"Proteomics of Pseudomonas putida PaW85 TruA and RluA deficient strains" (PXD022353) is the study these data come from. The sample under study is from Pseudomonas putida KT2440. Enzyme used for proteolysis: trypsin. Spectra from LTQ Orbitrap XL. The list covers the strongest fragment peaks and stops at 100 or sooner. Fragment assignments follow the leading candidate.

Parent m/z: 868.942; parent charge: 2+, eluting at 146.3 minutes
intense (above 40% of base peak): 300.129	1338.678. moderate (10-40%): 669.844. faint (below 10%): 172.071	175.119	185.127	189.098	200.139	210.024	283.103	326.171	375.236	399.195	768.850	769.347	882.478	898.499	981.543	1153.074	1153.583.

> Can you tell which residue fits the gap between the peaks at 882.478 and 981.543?
The difference is 99.065, which corresponds to valine (V), residue mass 99.068.

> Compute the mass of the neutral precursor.
1735.869 Da, where the mass equals 2 times (m/z − 1.00728).

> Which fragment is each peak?
b2 at 172.071, y1 at 175.119, b3-NH3 at 283.103, b3 at 300.129, internal-VPE at 326.171, y3 at 375.236, b4 at 399.195, y11++ at 669.844, y7 at 882.478, y8 at 981.543, y11 at 1338.678

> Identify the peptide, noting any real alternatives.
GNQVPEMVEQLHSIR
Posterior probability: 99%

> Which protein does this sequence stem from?
TetR family transcriptional regulator (PP_1968, Q88LG5), residues 116 to 130.

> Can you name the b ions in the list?
b2, b3 and b4.

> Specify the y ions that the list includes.
y1, y3, y7, y8 and y11.